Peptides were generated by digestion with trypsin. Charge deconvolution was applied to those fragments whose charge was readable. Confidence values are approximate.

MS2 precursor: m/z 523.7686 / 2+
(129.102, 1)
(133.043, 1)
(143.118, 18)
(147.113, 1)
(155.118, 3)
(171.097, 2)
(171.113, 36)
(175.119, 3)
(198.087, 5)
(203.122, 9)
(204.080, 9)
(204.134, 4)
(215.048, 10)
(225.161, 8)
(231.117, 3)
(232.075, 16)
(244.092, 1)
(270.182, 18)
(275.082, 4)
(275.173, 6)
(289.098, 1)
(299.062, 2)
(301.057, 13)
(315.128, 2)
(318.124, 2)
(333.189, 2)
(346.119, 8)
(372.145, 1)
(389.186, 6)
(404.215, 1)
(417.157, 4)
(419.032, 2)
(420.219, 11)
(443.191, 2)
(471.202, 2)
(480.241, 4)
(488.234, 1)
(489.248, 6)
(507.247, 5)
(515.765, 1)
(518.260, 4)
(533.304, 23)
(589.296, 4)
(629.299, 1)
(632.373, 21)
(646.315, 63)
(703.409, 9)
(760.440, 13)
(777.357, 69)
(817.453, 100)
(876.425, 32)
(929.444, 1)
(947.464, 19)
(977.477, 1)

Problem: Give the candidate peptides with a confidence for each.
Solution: {"VAVMGANEAGK": "99%"}

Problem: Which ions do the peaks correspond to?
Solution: 129.10 = y(1)-H2O, 143.12 = a(2), 147.11 = y(1), 171.11 = b(2), 203.12 = internal VM-CO, 204.13 = y(2), 231.12 = internal VM, 244.09 = internal NE, 270.18 = b(3), 275.17 = y(3), 315.13 = internal ANE, 389.19 = y(8)++, 404.22 = y(4), 518.26 = y(5), 589.30 = y(6), 646.32 = y(7), 777.36 = y(8), 876.43 = y(9), 929.44 = y(10)-H2O, 947.46 = y(10)

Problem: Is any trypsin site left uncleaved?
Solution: None.

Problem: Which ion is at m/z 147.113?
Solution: m/z 147.113 is assigned as y(1), that is, the last residue (K), charge 1+.

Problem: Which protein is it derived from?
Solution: GTP-binding protein 2 (LOC118281152, A0A9R0F0S0, Spodoptera frugiperda), residues 356 to 366 (shared; other genes: 3).